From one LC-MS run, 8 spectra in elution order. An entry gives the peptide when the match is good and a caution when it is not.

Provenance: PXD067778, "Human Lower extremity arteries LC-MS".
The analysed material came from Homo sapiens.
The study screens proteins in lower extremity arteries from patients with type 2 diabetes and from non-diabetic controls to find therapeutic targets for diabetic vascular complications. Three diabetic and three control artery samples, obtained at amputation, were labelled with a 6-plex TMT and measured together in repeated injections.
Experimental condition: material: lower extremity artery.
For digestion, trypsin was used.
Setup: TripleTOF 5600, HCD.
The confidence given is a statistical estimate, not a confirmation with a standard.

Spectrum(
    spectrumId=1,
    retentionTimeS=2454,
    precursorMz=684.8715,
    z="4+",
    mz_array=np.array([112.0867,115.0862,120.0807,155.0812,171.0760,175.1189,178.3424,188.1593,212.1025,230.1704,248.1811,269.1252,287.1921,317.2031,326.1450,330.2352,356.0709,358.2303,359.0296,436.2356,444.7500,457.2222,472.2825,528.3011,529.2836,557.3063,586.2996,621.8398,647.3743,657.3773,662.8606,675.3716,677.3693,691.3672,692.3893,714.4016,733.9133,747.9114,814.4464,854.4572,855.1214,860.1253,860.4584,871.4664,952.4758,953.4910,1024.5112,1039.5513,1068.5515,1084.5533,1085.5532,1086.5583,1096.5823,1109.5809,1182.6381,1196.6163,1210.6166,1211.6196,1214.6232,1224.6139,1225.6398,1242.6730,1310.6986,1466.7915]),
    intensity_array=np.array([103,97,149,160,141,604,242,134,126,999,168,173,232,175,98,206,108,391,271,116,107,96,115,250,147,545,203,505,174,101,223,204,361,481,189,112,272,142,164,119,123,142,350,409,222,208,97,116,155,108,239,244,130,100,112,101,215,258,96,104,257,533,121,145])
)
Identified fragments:
| m/z | ion |
|---|---|
| 175.1189 | y1 +R |
| 586.2996 | y6 |
| 472.2825 | y7^2+ +K(tmt) |
| 1242.6730 | y10 +P(ox)GE |
| 621.8398 | y10^2+ |
| 1225.6398 | y23^2+ |
| 287.1921 | b1 +(tmt)-G |
| 358.2303 | b2 +A |
| 528.3011 | b4 +P(ox)G |
| 675.3716 | b5 +F |
| 444.7500 | b7^2+ +RG |
| 557.3063 | b10^2+ +PAG |
| 662.8606 | b12^2+ +PN |
| 691.3672 | b13^2+ +G |
| 747.9114 | b14^2+ +I |
| 814.4464 | b6-NH3 |
| 871.4664 | b7-NH3 |
| 436.2356 | b7-NH3^2+ |
| 1039.5513 | b9-NH3 |
| 1096.5823 | b10-NH3 |
| 330.2352 | a2 |
| 647.3743 | a5 |
| 155.0812 | internal-GP |
| 171.0760 | internal-P(ox)G |
| 212.1025 | internal-PN |
| 269.1252 | internal-GPN |
| 326.1450 | internal-GPNG |
| 657.3773 | internal-P(ox)GEK(tmt) |
| 714.4016 | internal-P(ox)GEK(tmt)G |
| 112.0867 | R-NH3 immonium |
| 120.0807 | F immonium |
| 230.1704 | tag ion |
Possible sequences:
1. (tmt)-GAP(ox)GFRGPAGPNGIP(ox)GEK(tmt)GPAGER [75%]

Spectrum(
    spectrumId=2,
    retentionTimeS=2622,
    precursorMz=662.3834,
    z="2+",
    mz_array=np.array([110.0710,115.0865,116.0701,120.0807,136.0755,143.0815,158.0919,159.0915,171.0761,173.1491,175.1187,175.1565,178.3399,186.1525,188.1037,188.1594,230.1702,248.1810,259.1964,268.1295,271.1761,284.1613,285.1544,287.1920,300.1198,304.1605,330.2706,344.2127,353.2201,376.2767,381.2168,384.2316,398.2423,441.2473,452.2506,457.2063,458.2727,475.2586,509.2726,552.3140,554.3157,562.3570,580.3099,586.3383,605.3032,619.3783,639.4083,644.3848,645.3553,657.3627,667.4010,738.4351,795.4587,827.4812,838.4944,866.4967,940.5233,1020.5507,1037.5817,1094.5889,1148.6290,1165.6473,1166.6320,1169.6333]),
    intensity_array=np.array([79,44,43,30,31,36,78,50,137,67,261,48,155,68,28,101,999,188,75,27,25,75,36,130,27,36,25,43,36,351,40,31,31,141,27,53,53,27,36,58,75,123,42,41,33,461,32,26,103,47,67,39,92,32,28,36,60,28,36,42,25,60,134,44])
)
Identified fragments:
| m/z | ion |
|---|---|
| 175.1187 | y1 +R |
| 458.2727 | y4 +P(ox)GL |
| 586.3383 | y6 +GA |
| 657.3627 | y7 +A |
| 827.4812 | y9 +GL |
| 940.5233 | y10 +P(ox) |
| 1037.5817 | y11 +P |
| 287.1920 | b1 +(tmt)-G |
| 554.3157 | b4 +PP(ox)G |
| 667.4010 | b5 +L |
| 738.4351 | b6 +A |
| 795.4587 | b7 +G |
| 866.4967 | b8 +A |
| 158.0919 | y1-NH3 |
| 271.1761 | y2-NH3 |
| 441.2473 | y4-NH3 |
| 285.1544 | y6-NH3^2+ |
| 1020.5507 | y11-NH3 |
| 259.1964 | a1 |
| 639.4083 | a5 |
| 268.1295 | internal-PP(ox)G |
| 284.1613 | internal-P(ox)GL |
| 381.2168 | internal-PP(ox)GL |
| 452.2506 | internal-PP(ox)GLA |
| 509.2726 | internal-PP(ox)GLAG |
| 230.1702 | tag ion |
Possible sequences:
1. (tmt)-GPP(ox)GLAGAP(ox)GLR [75%]

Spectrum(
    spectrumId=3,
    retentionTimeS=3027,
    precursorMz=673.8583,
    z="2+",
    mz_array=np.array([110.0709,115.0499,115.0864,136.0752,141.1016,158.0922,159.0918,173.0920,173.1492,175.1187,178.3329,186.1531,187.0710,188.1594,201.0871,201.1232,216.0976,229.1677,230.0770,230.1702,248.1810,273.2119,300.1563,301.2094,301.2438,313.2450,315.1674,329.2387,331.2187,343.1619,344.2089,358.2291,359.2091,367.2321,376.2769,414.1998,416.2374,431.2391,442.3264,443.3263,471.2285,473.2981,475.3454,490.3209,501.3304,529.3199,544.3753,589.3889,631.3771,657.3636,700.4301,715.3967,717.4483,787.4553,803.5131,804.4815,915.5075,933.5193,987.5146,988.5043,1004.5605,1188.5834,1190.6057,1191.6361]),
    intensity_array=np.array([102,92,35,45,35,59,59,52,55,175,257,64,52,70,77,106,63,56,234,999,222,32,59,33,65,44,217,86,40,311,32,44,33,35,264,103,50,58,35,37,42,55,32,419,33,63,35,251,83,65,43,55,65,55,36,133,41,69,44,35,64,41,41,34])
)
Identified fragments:
| m/z | ion |
|---|---|
| 175.1187 | y1 +R |
| 431.2391 | y4 +GQA |
| 987.5146 | y9 |
| 359.2091 | b1 +(tmt)-E |
| 416.2374 | b2 +G |
| 529.3199 | b3 +L |
| 715.3967 | b4 +W |
| 158.0922 | y1-NH3 |
| 331.2187 | a1 |
| 501.3304 | a3 |
| 159.0918 | W immonium |
| 230.1702 | tag ion |
Possible sequences:
1. (tmt)-EGLWAEGQAR selected as M+1 [75%]

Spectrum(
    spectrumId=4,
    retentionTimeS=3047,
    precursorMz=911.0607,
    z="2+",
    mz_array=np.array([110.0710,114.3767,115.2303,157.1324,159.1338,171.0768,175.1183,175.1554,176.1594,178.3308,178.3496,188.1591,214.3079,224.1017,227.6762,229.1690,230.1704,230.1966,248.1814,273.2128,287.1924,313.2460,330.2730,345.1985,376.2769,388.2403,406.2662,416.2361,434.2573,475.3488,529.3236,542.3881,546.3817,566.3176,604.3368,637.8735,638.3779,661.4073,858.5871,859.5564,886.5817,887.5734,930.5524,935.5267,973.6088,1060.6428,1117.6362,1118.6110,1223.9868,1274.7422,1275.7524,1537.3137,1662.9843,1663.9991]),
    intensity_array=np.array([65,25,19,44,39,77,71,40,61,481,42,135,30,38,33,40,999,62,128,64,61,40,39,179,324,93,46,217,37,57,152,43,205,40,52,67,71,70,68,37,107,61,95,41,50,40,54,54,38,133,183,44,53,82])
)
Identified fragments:
| m/z | ion |
|---|---|
| 376.2769 | y1 +K(tmt) |
| 475.3488 | y2 +V |
| 546.3817 | y3 +A |
| 661.4073 | y4 +D |
| 345.1985 | b1 +(tmt)-D |
| 416.2361 | b2 +A |
| 529.3236 | b3 +L |
| 886.5817 | b4 +K(tmt) |
| 973.6088 | b5 +S |
| 1060.6428 | b6 +S |
| 1274.7422 | b8 +VD |
| 637.8735 | b8^2+ |
| 388.2403 | a2 |
| 858.5871 | a4 |
| 542.3881 | internal-ALK(tmt) |
| 230.1704 | tag ion |
| 638.3779 | b8^2+ isotope |
| 1275.7524 | b8 isotope |
Possible sequences:
1. (tmt)-DALK(tmt)SSVDAVK(tmt) selected as M+1 [99%]

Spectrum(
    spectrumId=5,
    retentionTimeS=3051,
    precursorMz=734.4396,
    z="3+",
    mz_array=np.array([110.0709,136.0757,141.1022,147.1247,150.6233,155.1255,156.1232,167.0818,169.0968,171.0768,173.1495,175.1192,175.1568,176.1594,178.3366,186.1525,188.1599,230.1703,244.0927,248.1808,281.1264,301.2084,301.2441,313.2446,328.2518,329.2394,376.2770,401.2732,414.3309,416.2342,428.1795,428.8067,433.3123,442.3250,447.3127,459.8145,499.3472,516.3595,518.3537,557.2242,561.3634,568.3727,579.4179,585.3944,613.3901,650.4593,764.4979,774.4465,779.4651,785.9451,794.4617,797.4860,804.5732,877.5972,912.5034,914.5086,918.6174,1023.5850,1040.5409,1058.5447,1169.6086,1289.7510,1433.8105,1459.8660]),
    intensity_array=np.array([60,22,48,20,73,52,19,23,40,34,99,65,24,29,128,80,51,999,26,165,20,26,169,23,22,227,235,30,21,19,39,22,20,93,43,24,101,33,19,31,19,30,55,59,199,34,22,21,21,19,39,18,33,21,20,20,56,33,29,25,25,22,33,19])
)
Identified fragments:
| m/z | ion |
|---|---|
| 376.2770 | y1 +K(tmt) |
| 804.5732 | y3 +AK(tmt) |
| 918.6174 | y4 +N |
| 459.8145 | y4^2+ |
| 516.3595 | y5^2+ +L |
| 794.4617 | y10^2+ |
| 329.2394 | b1 +(tmt)-V |
| 442.3250 | b2 +L |
| 499.3472 | b3 +G |
| 613.3901 | b4 +N |
| 797.4860 | b6 +PS |
| 1169.6086 | b9 +NEE |
| 785.9451 | y10-NH3^2+ |
| 779.4651 | b6-H2O |
| 301.2441 | a1 |
| 414.3309 | a2 |
| 585.3944 | a4 |
| 428.1795 | internal-PSNE |
| 557.2242 | internal-PSNEE |
| 230.1703 | tag ion |
Possible sequences:
1. (tmt)-VLGNPSNEELNAK(tmt)K(tmt) selected as M+1 [98%]

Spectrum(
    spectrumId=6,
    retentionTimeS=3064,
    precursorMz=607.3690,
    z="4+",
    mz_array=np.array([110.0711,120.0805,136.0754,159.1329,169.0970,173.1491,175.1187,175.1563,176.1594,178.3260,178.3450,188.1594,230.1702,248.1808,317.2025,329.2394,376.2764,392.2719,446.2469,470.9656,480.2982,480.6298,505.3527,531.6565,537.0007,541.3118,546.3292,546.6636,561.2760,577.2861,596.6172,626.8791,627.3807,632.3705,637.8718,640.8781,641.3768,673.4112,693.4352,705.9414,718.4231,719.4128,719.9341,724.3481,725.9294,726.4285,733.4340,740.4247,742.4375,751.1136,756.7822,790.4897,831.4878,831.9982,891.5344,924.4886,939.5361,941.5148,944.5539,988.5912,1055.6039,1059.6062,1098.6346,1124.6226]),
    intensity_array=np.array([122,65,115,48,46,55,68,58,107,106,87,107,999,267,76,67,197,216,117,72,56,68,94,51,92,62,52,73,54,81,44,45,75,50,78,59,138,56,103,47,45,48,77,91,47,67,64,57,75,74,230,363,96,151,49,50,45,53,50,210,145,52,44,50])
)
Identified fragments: no assignments
Possible sequences: no reliable match

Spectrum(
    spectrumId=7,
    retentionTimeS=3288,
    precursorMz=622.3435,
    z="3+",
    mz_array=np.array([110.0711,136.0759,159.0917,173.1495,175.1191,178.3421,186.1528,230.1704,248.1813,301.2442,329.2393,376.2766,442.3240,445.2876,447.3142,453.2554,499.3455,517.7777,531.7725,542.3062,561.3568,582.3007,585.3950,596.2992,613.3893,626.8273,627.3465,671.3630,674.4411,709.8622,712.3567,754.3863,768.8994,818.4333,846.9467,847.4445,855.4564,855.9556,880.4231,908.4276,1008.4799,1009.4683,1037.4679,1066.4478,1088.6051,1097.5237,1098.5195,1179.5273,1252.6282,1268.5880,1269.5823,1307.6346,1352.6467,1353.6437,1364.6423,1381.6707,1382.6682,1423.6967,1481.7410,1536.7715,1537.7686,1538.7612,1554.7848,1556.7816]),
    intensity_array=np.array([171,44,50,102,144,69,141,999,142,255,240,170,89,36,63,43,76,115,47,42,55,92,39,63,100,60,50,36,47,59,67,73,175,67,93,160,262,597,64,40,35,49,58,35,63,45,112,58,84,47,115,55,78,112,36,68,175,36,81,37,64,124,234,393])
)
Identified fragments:
| m/z | ion |
|---|---|
| 376.2766 | y1 +K(tmt) |
| 447.3142 | y2 +A |
| 561.3568 | y3 +N |
| 674.4411 | y4 +L |
| 1252.6282 | y9 |
| 626.8273 | y9^2+ |
| 1423.6967 | y11 +GN |
| 712.3567 | y11^2+ |
| 768.8994 | y12^2+ +L |
| 329.2393 | b1 +(tmt)-V |
| 442.3240 | b2 +L |
| 499.3455 | b3 +G |
| 613.3893 | b4 +N |
| 301.2442 | a1 |
| 585.3950 | a4 |
| 230.1704 | tag ion |
Possible sequences:
1. (tmt)-VLGNPSNEELNAK(tmt) + a sodium ion in place of a proton (+21.982 Da) (site open) [90%]

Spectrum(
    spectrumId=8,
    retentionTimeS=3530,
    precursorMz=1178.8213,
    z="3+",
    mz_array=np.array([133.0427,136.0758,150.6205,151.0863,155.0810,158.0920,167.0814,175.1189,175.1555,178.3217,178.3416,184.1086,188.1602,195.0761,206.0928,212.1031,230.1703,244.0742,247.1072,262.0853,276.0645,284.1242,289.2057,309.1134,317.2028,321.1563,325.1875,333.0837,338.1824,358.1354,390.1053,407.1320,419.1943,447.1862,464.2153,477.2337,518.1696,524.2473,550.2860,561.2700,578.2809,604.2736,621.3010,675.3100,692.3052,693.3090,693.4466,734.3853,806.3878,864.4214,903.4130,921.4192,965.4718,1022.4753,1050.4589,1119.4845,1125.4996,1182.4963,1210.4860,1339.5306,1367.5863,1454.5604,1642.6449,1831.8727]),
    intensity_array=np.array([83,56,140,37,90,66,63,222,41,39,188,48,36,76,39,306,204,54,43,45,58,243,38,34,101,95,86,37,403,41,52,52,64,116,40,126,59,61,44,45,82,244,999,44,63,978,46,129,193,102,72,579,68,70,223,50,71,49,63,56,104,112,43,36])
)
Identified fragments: no assignments
Possible sequences: unknown